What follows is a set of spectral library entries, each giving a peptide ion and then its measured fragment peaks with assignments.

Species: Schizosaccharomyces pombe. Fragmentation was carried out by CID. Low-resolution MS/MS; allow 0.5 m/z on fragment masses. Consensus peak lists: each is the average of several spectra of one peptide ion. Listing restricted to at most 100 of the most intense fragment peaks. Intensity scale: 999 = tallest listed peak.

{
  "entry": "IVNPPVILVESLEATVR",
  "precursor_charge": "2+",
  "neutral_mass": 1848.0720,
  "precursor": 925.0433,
  "mass_to_charge": [274.1, 327.4, 375.3, 397.2, 407.3, 446.3, 447.3, 504.4, 521.4, 533.0, 575.4, 603.3, 617.3, 619.5, 620.5, 634.5, 688.5, 713.6, 716.4, 717.6, 733.5, 734.4, 753.0, 762.1, 775.5, 776.6, 810.1, 819.2, 819.8, 846.5, 847.3, 862.4, 874.2, 886.4, 904.4, 905.4, 945.6, 1003.6, 1004.6, 1062.5, 1074.7, 1077.4, 1116.6, 1117.6, 1161.6, 1191.8, 1229.7, 1230.8, 1262.6, 1274.7, 1328.7, 1403.7, 1404.7, 1425.7, 1426.8, 1445.5, 1475.4, 1522.8, 1523.8, 1524.9, 1637.0, 1637.9, 1746.8, 1747.8],
  "I": [10, 18, 27, 11, 17, 51, 10, 14, 15, 10, 66, 24, 17, 17, 32, 18, 37, 30, 65, 17, 76, 29, 39, 999, 66, 22, 78, 292, 59, 39, 18, 23, 23, 25, 133, 35, 23, 100, 34, 43, 21, 15, 201, 72, 16, 19, 115, 48, 18, 22, 17, 23, 15, 68, 37, 13, 16, 173, 96, 21, 36, 25, 27, 17],
  "label": ["", "", "y3", "", "b4-NH3", "y4", "y4 M+1", "", "", "", "y5", "b6-NH3", "", "", "b6", "", "y6", "y13++", "b7-NH3", "b7-NH3 M+1", "b7", "b7 M+1", "y14-H2O++", "y14++", "y7", "y7 M+1", "y15-H2O++", "y15++", "", "b8", "", "", "", "y8-H2O", "y8", "y8 M+1", "b9", "y9", "y9 M+1", "", "b10", "", "y10", "y10 M+1", "", "", "y11", "y11 M+1", "", "b12", "", "b13", "b13 M+1", "y13", "y13 M+1", "", "", "y14", "y14 M+1", "", "y15", "y15 M+1", "", ""]
}
How sure: 0.99

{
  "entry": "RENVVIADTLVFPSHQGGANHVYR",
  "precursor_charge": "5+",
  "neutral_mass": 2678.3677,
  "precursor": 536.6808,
  "mass_to_charge": [175.2, 281.1, 282.2, 288.3, 298.8, 299.9, 341.3, 356.3, 383.1, 391.8, 400.3, 409.2, 415.3, 432.9, 435.8, 437.5, 441.8, 443.8, 447.6, 449.4, 465.1, 465.7, 470.9, 478.7, 484.4, 485.2, 488.0, 488.7, 490.7, 491.5, 493.1, 498.8, 499.4, 500.3, 501.4, 503.0, 504.2, 505.4, 506.9, 509.1, 509.9, 547.2, 556.4, 561.5, 583.3, 589.1, 591.9, 595.1, 597.1, 598.3, 599.5, 604.9, 605.9, 609.7, 611.5, 612.3, 619.8, 622.1, 627.6, 628.8, 629.6, 633.5, 634.8, 638.4, 640.9, 645.4, 646.1, 651.2, 653.2, 655.4, 657.2, 662.0, 662.9, 669.0, 672.5, 677.2, 679.2, 680.0, 682.5, 683.0, 683.6, 688.9, 694.9, 697.8, 711.4, 712.3, 717.2, 718.1, 722.0, 726.5, 728.1, 735.4, 739.6, 740.7, 782.6, 785.0, 828.4, 940.6, 980.5, 981.6],
  "I": [17, 410, 80, 19, 99, 125, 17, 76, 41, 87, 28, 47, 43, 18, 37, 42, 493, 16, 24, 23, 29, 21, 131, 18, 59, 32, 42, 105, 500, 54, 28, 38, 505, 138, 69, 203, 140, 35, 29, 29, 21, 154, 151, 238, 24, 112, 29, 170, 45, 279, 78, 33, 150, 35, 17, 27, 25, 37, 441, 23, 23, 349, 26, 22, 26, 55, 16, 468, 31, 26, 221, 489, 36, 18, 19, 52, 24, 26, 35, 48, 44, 999, 485, 16, 94, 56, 31, 19, 58, 25, 29, 173, 17, 16, 48, 88, 23, 56, 42, 15],
  "label": ["", "", "", "", "", "b5++", "", "", "", "b7++", "b3", "", "", "", "", "", "y12+++", "", "", "", "", "", "", "", "", "", "", "", "y13+++", "", "", "", "b4", "b4 M+1", "", "", "", "", "", "", "", "", "b10++ or y4-H2O", "y15+++", "", "", "", "y16+++", "", "b5", "", "", "b11++", "", "", "", "", "", "", "", "", "y17+++", "", "", "", "", "", "", "", "", "y18+++", "y12++", "", "", "", "", "", "", "", "", "", "", "y19+++", "", "b6", "b6 M+1", "", "", "", "", "", "y13++", "", "", "b7", "y14++", "", "", "b9-H2O", "b9-H2O M+1"]
}
How sure: 0.99

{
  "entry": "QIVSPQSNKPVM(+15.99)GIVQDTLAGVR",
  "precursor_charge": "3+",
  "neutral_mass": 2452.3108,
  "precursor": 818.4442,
  "mass_to_charge": [323.3, 331.3, 402.3, 410.2, 515.4, 521.1, 564.4, 578.4, 616.5, 617.4, 627.9, 635.4, 638.4, 642.4, 670.1, 676.3, 683.6, 692.1, 699.2, 705.2, 726.0, 730.2, 731.5, 732.5, 736.7, 738.0, 739.8, 740.2, 741.4, 748.5, 751.6, 756.4, 765.8, 780.7, 783.7, 785.4, 787.7, 789.4, 790.0, 791.4, 792.4, 798.1, 798.7, 800.6, 801.5, 804.3, 806.8, 807.1, 808.4, 809.1, 836.4, 841.4, 842.6, 853.5, 857.7, 859.5, 860.6, 861.9, 901.2, 902.3, 910.6, 911.6, 919.9, 952.8, 958.5, 959.5, 961.5, 964.6, 965.5, 981.9, 1005.3, 1009.1, 1013.8, 1014.6, 1025.3, 1026.8, 1045.0, 1048.3, 1053.7, 1054.4, 1057.4, 1058.1, 1062.8, 1068.5, 1071.6, 1074.7, 1081.8, 1082.8, 1097.9, 1106.8, 1107.3, 1126.8, 1128.6, 1129.7, 1131.5, 1132.7, 1140.3, 1141.2, 1161.6, 1471.8],
  "I": [69, 87, 102, 70, 66, 51, 68, 72, 251, 60, 72, 52, 49, 81, 75, 412, 59, 50, 83, 162, 80, 59, 265, 90, 167, 59, 125, 136, 61, 92, 92, 54, 87, 55, 116, 77, 73, 94, 60, 701, 77, 138, 65, 284, 166, 55, 454, 434, 74, 80, 67, 49, 57, 74, 85, 405, 129, 69, 188, 67, 191, 73, 58, 52, 544, 190, 57, 82, 64, 80, 65, 89, 999, 196, 74, 63, 58, 74, 80, 73, 868, 186, 59, 54, 52, 64, 60, 58, 62, 874, 511, 52, 100, 57, 97, 75, 86, 59, 52, 53],
  "label": ["b3-H2O", "y3", "y4", "", "y5", "", "", "", "y6", "y6 M+1", "", "b6-H2O", "y12++", "", "", "y19+++", "", "b13++", "", "y20+++", "", "", "y7", "y7 M+1", "y14++", "", "", "", "", "b14++", "", "", "", "", "", "", "", "", "", "", "", "b15++", "", "y15++", "", "", "", "", "", "", "", "", "", "", "y16++", "y8", "y8 M+1", "", "y17++", "", "b17-H2O++", "", "", "", "y9", "y9 M+1", "", "b9-H2O", "", "", "", "", "y19++", "", "", "b19++", "", "", "", "", "y20++", "", "", "", "y10", "", "", "", "", "y21++", "", "", "y11", "y11 M+1", "", "", "b22++", "", "", "y14"]
}
How sure: 0.99

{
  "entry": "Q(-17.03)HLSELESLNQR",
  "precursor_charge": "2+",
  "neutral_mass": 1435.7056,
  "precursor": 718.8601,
  "mass_to_charge": [221.1, 249.1, 264.2, 303.2, 334.3, 362.3, 400.3, 417.3, 431.3, 449.2, 494.8, 513.4, 530.4, 531.2, 560.4, 572.2, 578.2, 582.5, 586.7, 596.6, 599.0, 600.5, 617.4, 618.4, 624.3, 632.5, 654.4, 655.4, 656.9, 660.5, 662.1, 664.1, 665.2, 666.7, 671.6, 673.3, 674.4, 675.4, 676.4, 678.5, 683.0, 684.1, 686.1, 687.3, 688.8, 691.3, 692.5, 694.8, 696.2, 698.1, 700.5, 701.2, 702.8, 706.4, 709.7, 710.5, 728.7, 729.4, 735.7, 740.6, 744.6, 746.5, 747.4, 792.3, 803.4, 820.5, 821.4, 859.4, 860.6, 868.3, 874.5, 889.5, 890.3, 892.2, 907.4, 918.2, 919.9, 935.7, 936.5, 947.8, 971.6, 973.5, 988.5, 989.7, 1002.5, 1003.6, 1023.4, 1024.7, 1025.5, 1030.5, 1057.5, 1075.5, 1076.6, 1134.7, 1137.8, 1166.0, 1188.7, 1189.5, 1210.3, 1262.0],
  "I": [55, 207, 51, 88, 52, 256, 72, 480, 119, 154, 69, 65, 203, 33, 301, 71, 414, 50, 38, 87, 48, 86, 871, 185, 39, 43, 105, 116, 91, 69, 67, 56, 77, 133, 62, 99, 135, 114, 83, 105, 394, 134, 117, 101, 137, 422, 124, 141, 142, 190, 520, 366, 200, 284, 999, 233, 77, 82, 71, 34, 46, 641, 141, 56, 63, 662, 211, 628, 298, 77, 59, 194, 91, 46, 100, 110, 41, 36, 69, 70, 47, 40, 181, 87, 220, 134, 81, 83, 102, 47, 77, 408, 145, 118, 47, 35, 87, 57, 40, 64],
  "label": ["a2", "b2", "", "y2", "a3", "b3", "y3-NH3", "y3", "b4-H2O", "b4", "y8++", "y4-NH3", "y4", "", "b5-H2O", "", "b5", "", "", "", "", "", "y5", "y5 M+1", "", "", "", "", "", "", "", "", "", "", "", "b6-H2O", "b6-NH3", "", "", "", "", "", "", "", "", "b6", "", "", "", "", "", "", "", "", "prec-H2O++", "", "", "y6-NH3", "", "", "", "y6", "y6 M+1", "", "b7-NH3", "b7", "b7 M+1", "y7", "y7 M+1", "", "", "b8-H2O", "", "", "b8", "", "", "", "", "", "y8-NH3", "", "y8", "", "b9-H2O", "b9-H2O M+1", "", "", "", "", "y9-H2O", "y9", "y9 M+1", "b10", "", "", "y10", "y10 M+1", "", ""]
}
How sure: 0.99

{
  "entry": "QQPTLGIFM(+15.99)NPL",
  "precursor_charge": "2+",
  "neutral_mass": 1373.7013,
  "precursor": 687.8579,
  "mass_to_charge": [229.2, 343.1, 344.1, 376.0, 430.3, 433.1, 437.5, 455.3, 470.4, 487.0, 490.3, 503.4, 514.5, 524.4, 533.4, 541.1, 543.2, 550.3, 551.5, 568.4, 573.5, 574.0, 593.5, 601.1, 608.5, 609.1, 611.5, 613.4, 616.2, 620.2, 622.5, 626.5, 627.3, 632.1, 633.4, 637.2, 638.1, 639.9, 642.0, 643.6, 645.0, 650.4, 652.3, 653.5, 656.2, 657.4, 660.0, 661.0, 662.8, 664.3, 666.6, 669.3, 670.2, 671.0, 671.7, 674.9, 676.7, 677.6, 679.1, 697.3, 709.3, 718.1, 720.5, 721.4, 729.5, 730.5, 738.4, 739.4, 750.3, 774.4, 787.3, 790.3, 807.4, 808.3, 816.6, 828.6, 833.0, 844.1, 846.7, 860.0, 872.4, 875.5, 885.5, 886.9, 891.5, 900.3, 902.5, 908.0, 910.0, 915.2, 918.4, 920.6, 926.2, 965.7, 1014.5, 1032.5, 1046.8, 1129.6, 1131.4, 1146.5],
  "I": [58, 93, 32, 21, 28, 24, 26, 94, 52, 21, 51, 18, 31, 23, 23, 29, 26, 42, 38, 156, 29, 45, 25, 31, 27, 35, 28, 44, 21, 42, 58, 52, 40, 26, 37, 999, 169, 22, 30, 40, 23, 44, 38, 31, 64, 60, 55, 105, 49, 51, 188, 131, 242, 102, 43, 105, 53, 90, 203, 19, 26, 22, 69, 78, 26, 18, 984, 131, 44, 35, 20, 26, 268, 49, 44, 43, 19, 51, 28, 23, 18, 19, 71, 39, 24, 34, 51, 38, 30, 24, 44, 223, 23, 26, 23, 127, 29, 46, 22, 288],
  "label": ["", "y3", "", "", "", "", "", "b4", "", "", "y4", "", "", "", "", "", "", "b5-H2O", "", "b5", "", "", "", "", "", "", "", "", "", "", "", "", "", "", "", "y5", "y5 M+1", "", "", "", "", "", "", "", "", "", "", "", "", "", "", "", "", "", "", "", "", "", "prec-H2O++", "", "", "", "", "b7-NH3", "", "", "b7", "b7 M+1", "y6", "", "", "", "y7", "y7 M+1", "", "", "", "", "", "", "", "", "b8", "", "", "", "", "", "", "", "", "y8", "", "", "b9-H2O", "b9", "", "b10-NH3", "", "b10"]
}
How sure: 0.99